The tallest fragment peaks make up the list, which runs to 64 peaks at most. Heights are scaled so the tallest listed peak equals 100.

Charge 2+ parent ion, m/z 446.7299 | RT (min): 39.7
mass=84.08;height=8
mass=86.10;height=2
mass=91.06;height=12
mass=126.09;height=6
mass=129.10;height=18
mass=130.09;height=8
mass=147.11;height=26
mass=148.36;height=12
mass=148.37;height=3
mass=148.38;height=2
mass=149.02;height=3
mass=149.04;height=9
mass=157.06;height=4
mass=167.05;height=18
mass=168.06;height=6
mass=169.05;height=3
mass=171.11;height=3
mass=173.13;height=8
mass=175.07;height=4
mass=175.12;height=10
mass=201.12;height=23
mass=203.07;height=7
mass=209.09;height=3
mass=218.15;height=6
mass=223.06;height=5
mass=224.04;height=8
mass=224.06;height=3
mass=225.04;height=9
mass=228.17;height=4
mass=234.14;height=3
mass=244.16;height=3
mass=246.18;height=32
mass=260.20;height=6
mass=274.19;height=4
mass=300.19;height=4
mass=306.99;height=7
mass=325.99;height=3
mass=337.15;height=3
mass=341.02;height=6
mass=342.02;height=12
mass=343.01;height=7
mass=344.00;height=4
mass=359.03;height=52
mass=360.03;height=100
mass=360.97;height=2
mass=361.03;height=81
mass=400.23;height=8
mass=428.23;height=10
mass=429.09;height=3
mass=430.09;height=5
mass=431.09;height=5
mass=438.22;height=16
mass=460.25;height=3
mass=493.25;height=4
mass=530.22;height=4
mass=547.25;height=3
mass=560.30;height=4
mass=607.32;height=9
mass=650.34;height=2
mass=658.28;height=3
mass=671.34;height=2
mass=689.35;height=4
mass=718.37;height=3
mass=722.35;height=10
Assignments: 147.11 y1 +K | 218.15 y2 +A | 460.25 y4 +NQ | 607.32 y5 +F | 722.35 y6 +D | 171.11 b1 +[Acetyl]-K | 547.25 b4 +DFN | 129.10 y1-18 | 130.09 y1-17 | 201.12 y2-17 | 530.22 b4-17 | 658.28 b5-17 | 438.22 prec-17^2 | 84.08 immonium K-17
Suggested sequence: [Acetyl]-KDFNQAK (confidence 65%); or K[Acetyl]DFNQAK (confidence 25%)

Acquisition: Recorded for this sample: organism: Saccharomyces cerevisiae. The protease used was trypsin. Ions fragmented via HCD.